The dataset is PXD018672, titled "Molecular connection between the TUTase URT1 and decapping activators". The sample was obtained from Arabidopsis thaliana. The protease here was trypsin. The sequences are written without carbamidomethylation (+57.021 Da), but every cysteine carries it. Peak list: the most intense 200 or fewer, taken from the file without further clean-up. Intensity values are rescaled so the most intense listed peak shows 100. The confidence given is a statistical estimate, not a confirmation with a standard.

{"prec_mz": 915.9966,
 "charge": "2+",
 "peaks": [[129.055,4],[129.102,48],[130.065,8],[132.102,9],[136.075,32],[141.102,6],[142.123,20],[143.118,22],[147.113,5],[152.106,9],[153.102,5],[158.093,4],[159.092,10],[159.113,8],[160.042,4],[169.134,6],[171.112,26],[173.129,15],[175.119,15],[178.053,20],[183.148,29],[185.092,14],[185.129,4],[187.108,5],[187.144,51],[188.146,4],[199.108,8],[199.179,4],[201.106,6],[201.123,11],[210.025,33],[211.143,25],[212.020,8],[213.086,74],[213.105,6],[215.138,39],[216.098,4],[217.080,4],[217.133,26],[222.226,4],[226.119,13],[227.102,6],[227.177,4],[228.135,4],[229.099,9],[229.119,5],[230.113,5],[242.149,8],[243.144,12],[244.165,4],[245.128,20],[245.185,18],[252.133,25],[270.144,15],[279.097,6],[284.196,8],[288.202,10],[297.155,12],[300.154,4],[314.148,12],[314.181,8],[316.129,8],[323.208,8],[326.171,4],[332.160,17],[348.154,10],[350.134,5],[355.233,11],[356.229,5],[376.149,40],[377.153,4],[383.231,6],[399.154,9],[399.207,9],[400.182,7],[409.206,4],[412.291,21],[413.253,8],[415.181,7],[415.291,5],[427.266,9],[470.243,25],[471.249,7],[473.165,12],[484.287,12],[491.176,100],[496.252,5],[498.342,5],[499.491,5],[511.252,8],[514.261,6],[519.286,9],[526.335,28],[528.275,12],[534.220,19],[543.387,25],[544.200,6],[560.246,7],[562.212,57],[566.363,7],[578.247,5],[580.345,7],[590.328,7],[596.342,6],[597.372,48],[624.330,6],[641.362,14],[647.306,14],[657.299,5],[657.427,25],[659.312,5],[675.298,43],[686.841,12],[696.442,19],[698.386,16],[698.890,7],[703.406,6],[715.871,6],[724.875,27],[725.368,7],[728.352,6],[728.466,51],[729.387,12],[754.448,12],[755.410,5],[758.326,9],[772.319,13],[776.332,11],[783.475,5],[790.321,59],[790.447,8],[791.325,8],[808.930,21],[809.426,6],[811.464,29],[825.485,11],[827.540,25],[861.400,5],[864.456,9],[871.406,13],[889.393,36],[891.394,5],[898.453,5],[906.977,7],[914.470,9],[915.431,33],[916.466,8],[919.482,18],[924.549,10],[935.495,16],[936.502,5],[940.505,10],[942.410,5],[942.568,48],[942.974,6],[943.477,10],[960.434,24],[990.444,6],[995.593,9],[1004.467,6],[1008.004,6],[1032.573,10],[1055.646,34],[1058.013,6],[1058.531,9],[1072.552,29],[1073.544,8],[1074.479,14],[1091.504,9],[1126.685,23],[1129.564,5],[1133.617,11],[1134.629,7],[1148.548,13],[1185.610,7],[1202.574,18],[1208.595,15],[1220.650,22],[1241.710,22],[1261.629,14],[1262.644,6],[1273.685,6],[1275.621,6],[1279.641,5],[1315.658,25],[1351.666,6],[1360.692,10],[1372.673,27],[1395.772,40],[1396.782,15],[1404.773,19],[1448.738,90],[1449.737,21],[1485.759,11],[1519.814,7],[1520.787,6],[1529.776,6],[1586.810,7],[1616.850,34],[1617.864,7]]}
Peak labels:
- y1, 132.102
- y2, 245.185
- y4, 415.291
- y5, 543.387
- y6, 657.427
- y7, 728.466
- y8, 827.540
- y9, 942.568
- y10, 1055.646
- y11, 1126.685
- y12, 1241.710
- y13, 1404.773
- y14, 1519.814
- y15, 1616.850
- y15 2+, 808.930
- b2, 215.138
- b9, 1004.467
- b14, 1529.776
- b15, 1586.810
- y2-H2O, 227.177
- y9-H2O, 924.549
- b4-H2O, 409.206
- a2, 187.144
- a3, 284.196
- internal-DAL, 300.154
- internal-ANK, 314.181
- internal-YDA, 350.134
- internal-NKI, 356.229
- internal-PDY, 376.149
- internal-DVAN, 400.182
- internal-KIGI, 412.291
- internal-VANK, 413.253
- internal-DALD, 415.181
- internal-ANKI, 427.266
- internal-PDYD, 491.176
- internal-PDYDA, 562.212
- internal-PDYDAL, 675.298
- imm. Y, 136.075
- a2 iso1, 188.146
- internal-PDY iso1, 377.153
- y15 2+ iso1, 809.426
- y15 iso1, 1617.864
Proposed sequence: LTPDYDALDVANKIGII
Match confidence: almost certain
PTMs: none
Calculated monoisotopic mass: 1829.9775 Da
Mass error: +0.6 ppm
Explained intensity: 30%